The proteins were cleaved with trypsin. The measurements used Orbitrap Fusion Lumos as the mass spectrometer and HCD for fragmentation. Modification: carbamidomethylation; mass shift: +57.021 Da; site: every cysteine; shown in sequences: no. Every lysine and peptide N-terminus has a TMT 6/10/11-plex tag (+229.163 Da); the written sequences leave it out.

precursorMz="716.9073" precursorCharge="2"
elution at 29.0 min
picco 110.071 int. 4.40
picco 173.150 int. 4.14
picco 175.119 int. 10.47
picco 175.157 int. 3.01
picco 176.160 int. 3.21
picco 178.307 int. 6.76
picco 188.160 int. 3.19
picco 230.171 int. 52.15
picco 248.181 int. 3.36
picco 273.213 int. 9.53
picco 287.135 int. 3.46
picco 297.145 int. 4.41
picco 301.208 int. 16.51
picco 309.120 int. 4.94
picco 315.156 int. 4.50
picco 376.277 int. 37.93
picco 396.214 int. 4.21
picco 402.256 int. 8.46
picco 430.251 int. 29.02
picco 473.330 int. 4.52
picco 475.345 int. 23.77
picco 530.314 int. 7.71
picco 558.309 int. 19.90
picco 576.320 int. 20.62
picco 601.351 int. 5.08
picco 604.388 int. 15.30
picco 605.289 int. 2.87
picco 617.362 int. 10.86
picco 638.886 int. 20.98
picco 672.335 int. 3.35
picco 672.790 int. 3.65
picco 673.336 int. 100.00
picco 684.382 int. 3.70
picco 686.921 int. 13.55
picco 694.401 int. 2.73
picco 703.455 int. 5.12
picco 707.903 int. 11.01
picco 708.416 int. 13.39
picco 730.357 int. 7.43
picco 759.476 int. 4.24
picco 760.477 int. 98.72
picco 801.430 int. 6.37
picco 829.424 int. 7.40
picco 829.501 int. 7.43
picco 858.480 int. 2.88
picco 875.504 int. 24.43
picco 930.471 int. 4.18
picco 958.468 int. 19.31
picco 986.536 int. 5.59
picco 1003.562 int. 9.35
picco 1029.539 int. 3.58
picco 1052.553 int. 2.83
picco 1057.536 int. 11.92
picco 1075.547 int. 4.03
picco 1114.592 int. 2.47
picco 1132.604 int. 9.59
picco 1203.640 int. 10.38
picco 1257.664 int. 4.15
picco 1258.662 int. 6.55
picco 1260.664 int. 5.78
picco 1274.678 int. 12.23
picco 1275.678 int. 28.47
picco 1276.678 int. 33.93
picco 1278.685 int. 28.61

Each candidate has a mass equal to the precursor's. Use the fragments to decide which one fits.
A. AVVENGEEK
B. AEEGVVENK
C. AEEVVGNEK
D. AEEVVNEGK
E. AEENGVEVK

E

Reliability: firm
Peak assignments:
ion	m/z
intact tag	230.171
a1+	273.213
b1+	301.208
y1+	376.277
a2+	402.256
b2+	430.251
y2+	475.345
y3+	604.388
b4+	673.336
y4+	703.455
precursor-H2O++	707.903
b5+	730.357
y5+	760.477
a6+	801.430
b6+	829.424
a7+	930.471
b7+	958.468
y7-NH3+	986.536
y7+	1003.562
a8+	1029.539
b8+	1057.536
y8-H2O+	1114.592
y8+	1132.604